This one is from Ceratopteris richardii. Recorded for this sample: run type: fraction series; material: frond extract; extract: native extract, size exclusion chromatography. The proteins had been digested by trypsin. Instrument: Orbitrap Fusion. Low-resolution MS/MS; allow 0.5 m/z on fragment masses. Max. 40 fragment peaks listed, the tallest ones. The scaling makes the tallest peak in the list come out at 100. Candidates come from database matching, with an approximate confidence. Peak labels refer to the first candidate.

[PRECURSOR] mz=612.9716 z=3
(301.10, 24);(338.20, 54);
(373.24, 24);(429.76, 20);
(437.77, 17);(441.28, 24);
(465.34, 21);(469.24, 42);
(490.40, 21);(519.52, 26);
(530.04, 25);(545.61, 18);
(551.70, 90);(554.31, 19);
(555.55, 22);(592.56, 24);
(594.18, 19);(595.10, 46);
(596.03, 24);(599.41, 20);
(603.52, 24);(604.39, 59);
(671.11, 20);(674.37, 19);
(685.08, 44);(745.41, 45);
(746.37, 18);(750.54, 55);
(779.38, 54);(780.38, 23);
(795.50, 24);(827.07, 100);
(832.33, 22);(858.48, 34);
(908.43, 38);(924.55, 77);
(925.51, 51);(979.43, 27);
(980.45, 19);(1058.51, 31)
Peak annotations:
  338.20 y2 +YR
  469.24 y3 +M
  779.38 y5 +YF
  908.43 y6 +E
  979.43 y7 +A
  490.40 y7++
  827.07 y14++
  674.37 b7
  745.41 b8 +A
  373.24 b8++
  858.48 b9 +I
  429.76 b9++
  465.34 b10++ +A
  1058.51 b11 +E
  530.04 b11++
  685.08 b13++ +YF
  750.54 b14++ +M
  832.33 b15++ +Y
  746.37 b8 M+1
  780.38 y5 M+1
  980.45 y7 M+1
Top hit: LAPYTGAAIAEYFMYR
Probability correct: 99%
Modified residues: none | Chemical formula: C87H125N19O23S | Bonds covered: 9 of 15 | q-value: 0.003